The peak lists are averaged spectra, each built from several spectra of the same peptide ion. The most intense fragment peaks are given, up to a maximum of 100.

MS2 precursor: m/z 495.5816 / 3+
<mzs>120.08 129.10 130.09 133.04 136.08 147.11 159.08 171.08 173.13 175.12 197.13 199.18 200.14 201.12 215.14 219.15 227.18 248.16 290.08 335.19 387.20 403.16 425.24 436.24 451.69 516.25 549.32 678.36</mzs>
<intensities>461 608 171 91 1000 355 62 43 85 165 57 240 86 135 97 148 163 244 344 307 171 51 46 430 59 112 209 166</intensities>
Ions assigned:
ion	m/z
y1-H2O	129.10
y1-NH3	130.09
C(cam) immonium	133.04
Y immonium	136.08
y1	147.11
internal LT-H2O	197.13
a2	199.18
internal LT	215.14
b2	227.18
y2	248.16
internal C(cam)E	290.08
y3	335.19
b3	387.20
internal LC(cam)E	403.16
y4	436.24
b4	516.25
y5	549.32
y6	678.36
Proposed peptide: LLC(cam)EYQELTSTK
P(correct): 99%
Other possibilities: n/a
Modifications: carbamidomethylation on C3; Chemical formula: C64H105N15O23S; Cleavages seen: 9 of 11; Organism: Homo sapiens

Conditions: Taxonomy: Homo sapiens. Precursors were fragmented using HCD.